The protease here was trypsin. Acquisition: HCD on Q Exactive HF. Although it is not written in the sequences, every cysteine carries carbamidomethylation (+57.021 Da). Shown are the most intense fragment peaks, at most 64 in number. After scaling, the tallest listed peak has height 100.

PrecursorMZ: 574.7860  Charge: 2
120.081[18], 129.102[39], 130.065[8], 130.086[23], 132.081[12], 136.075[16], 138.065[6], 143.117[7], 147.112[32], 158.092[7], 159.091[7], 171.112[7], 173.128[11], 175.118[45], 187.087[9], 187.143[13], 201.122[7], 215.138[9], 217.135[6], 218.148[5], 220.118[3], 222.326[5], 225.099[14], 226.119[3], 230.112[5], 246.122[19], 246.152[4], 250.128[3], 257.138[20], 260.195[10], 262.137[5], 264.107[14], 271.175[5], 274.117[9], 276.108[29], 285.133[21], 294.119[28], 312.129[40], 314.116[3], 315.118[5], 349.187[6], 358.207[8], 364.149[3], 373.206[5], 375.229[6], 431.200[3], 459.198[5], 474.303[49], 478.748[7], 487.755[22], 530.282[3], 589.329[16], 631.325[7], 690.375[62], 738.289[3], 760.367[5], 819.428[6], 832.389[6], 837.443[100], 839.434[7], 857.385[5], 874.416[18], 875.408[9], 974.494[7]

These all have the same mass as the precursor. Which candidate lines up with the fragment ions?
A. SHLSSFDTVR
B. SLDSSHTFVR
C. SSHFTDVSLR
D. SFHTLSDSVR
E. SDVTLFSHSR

The peptide is SSHFTDVSLR (C).

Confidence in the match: confident
Peak identities:
* 120.081 = imm(F)
* 158.092 = y1-NH3
* 173.128 = internal-SL-CO
* 175.118 = y1
* 201.122 = internal-SL
* 225.099 = internal-SH
* 257.138 = internal-HF-CO
* 271.175 = y2-NH3
* 285.133 = internal-HF
* 294.119 = b3-H2O
* 312.129 = b3
* 358.207 = y3-NH3
* 364.149 = internal-FTD
* 431.200 = a4
* 459.198 = b4
* 474.303 = y4
* 478.748 = y8-H2O^2+
* 487.755 = y8^2+
* 589.329 = y5
* 690.375 = y6
* 819.428 = y7-H2O
* 837.443 = y7
* 974.494 = y8
Looks chimeric with: SWNETFHAR (2+, m/z 574.26): b2 274.117, y4 530.282, y5 631.325, y6 760.367, y7 874.416